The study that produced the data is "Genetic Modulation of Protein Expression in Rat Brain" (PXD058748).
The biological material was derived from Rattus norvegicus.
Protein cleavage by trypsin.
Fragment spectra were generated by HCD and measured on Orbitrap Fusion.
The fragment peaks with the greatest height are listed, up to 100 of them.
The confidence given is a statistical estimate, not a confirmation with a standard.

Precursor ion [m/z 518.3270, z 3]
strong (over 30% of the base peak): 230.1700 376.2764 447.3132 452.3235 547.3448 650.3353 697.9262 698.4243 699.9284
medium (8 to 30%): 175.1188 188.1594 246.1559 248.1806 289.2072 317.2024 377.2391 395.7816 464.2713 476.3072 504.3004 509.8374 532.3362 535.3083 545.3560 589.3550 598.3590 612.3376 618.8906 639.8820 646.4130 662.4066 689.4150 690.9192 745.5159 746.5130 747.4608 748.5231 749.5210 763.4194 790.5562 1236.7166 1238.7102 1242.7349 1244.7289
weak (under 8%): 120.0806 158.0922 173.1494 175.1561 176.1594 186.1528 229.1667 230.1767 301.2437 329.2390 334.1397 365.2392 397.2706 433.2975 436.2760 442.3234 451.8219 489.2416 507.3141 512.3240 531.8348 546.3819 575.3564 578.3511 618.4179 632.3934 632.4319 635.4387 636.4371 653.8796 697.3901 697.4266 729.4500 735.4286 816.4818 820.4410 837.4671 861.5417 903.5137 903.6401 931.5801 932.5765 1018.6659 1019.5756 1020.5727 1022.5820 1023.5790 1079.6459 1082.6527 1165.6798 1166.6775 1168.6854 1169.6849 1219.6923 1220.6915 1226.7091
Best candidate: [TMT6plex]-SFADIGK[TMT6plex]K[TMT6plex] (secure, 99%)
PTMs: a TMT 6/10/11-plex tag on the N-terminus, a TMT 6/10/11-plex tag on K7 and a TMT 6/10/11-plex tag on K8
Formula: C63[13C]12H124N13[15N]3O18
Precursor mass error: -0.1 ppm
Cleavages seen: 7 of 7
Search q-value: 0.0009
Observed mass: 1551.959 Da
Residues the ladder does not order: none
Explained peaks: 376.2764 (y1), 790.5562 (y3), 395.7816 (y3(2+)), 903.6401 (y4), 452.3235 (y4(2+)), 1018.6659 (y5), 509.8374 (y5(2+)), 545.3560 (y6(2+)), 618.8906 (y7(2+)), 317.2024 (b1), 464.2713 (b2), 535.3083 (b3), 650.3353 (b4), 763.4194 (b5), 820.4410 (b6), 589.3550 (b7(2+)), 289.2072 (a1), 436.2760 (a2), 507.3141 (a3), 735.4286 (a5), 512.3240 (p-H2O(3+)), 334.1397 (int. FAD), 120.0806 (F immonium), 230.1700 (whole tag)